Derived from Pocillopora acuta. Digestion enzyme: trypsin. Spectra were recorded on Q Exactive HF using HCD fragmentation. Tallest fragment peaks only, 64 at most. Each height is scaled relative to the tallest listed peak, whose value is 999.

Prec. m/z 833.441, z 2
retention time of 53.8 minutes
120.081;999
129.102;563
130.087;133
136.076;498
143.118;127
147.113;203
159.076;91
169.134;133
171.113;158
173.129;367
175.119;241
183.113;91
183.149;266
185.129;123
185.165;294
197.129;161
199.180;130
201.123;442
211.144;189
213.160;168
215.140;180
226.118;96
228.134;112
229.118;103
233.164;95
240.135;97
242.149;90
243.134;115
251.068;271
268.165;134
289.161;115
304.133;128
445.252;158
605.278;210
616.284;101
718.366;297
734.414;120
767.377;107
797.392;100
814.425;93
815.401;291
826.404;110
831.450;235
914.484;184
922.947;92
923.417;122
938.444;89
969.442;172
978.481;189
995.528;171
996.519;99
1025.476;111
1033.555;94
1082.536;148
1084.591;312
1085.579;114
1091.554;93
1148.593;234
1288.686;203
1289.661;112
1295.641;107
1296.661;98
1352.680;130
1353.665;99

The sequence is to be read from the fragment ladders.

A neutral mass of 1664.867 Da follows from the precursor at m/z 833.441 with charge 2+.

y ladder as read from the C-terminus, with water plus a proton (19.018) as the base:
y1 175.119: +156.101 = R
y2 289.161: +114.042 = N
y? 445.252: +156.091 = tentatively R, or G + V, order unknown
y? 605.278: +160.026 = C(+57.02)
y? 718.366: +113.088 = L/I
y? 831.450: +113.084 = L/I
y? 978.481: +147.031 = M(+15.99)
y? 1091.554: +113.073 = L/I
y? 1148.593: +57.039 = G
y? 1295.641: +147.048 = F
y? 1352.680: +57.039 = G
Going from the last y ion to the whole peptide (MH+): 313.19 = a stretch of undetermined residues

Sequence with mass gaps: {313.19}GFGLM[Oxidation]LLC[Carbamidomethyl]{156.091}NR. Each L may be isoleucine.

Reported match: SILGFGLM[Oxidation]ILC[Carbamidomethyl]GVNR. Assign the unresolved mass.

Gap 313.19 -> SIL (313.200)
Gap 156.091 -> GV (156.090)
The peptide's calculated mass is 1664.874 Da.

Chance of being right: 0.99
Matched peaks: y1 (175.119) | y2 (289.161) | y4 (445.252) | y5 (605.278) | y6 (718.366) | y7 (831.450) | y8 (978.481) | y9 (1091.554) | y10 (1148.593) | y11 (1295.641) | y12 (1352.680) | b2 (201.123) | y7-NH3 (814.425) | y8-CH4SO (914.484) | y10-CH4SO (1084.591) | y12-CH4SO (1288.686) | b2-H2O (183.113) | a2 (173.129) | imm F (120.081)